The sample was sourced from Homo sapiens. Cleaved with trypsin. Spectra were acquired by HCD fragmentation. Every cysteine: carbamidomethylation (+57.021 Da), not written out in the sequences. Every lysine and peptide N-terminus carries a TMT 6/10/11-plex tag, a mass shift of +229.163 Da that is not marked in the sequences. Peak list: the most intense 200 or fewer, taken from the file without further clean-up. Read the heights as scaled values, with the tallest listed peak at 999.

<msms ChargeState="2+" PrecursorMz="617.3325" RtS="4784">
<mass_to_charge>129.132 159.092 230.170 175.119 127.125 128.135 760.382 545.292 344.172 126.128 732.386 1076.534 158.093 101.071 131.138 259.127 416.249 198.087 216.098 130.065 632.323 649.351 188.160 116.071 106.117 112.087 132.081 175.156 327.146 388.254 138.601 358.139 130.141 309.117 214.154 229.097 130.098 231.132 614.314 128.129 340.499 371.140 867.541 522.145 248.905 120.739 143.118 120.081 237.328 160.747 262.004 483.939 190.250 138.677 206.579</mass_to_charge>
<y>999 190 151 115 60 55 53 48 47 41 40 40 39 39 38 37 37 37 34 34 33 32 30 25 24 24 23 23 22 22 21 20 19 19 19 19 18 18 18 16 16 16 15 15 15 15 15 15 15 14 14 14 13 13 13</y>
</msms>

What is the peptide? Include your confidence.
WESQLWR
Confidence: 0.95
Alternative assignments: none close

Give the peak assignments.
reporter 129.132 | imm. W 159.092 | whole tag 230.170 | y1 175.119 | reporter 127.125 | reporter 128.135 | b4 760.382 | b2 545.292 | y2-NH3 344.172 | reporter 126.128 | a4 732.386 | y1-NH3 158.093 | imm. Q 101.071 | reporter 131.138 | b1 416.249 | b3 632.323 | imm. R-NH3 112.087 | a1 388.254 | reporter 130.141 | b3-H2O 614.314 | reporter 128.129

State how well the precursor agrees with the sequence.
Taking 617.3325 as the calculated m/z, the error equals 0.0 ppm.

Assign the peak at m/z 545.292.
Ion b2 is the peak at m/z 545.292: the first 2 residues (WE), charge 1+.

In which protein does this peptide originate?
RPA-related protein RADX (RADX, Q6NSI4), residues 680 to 686.

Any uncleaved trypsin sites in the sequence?
The peptide contains none.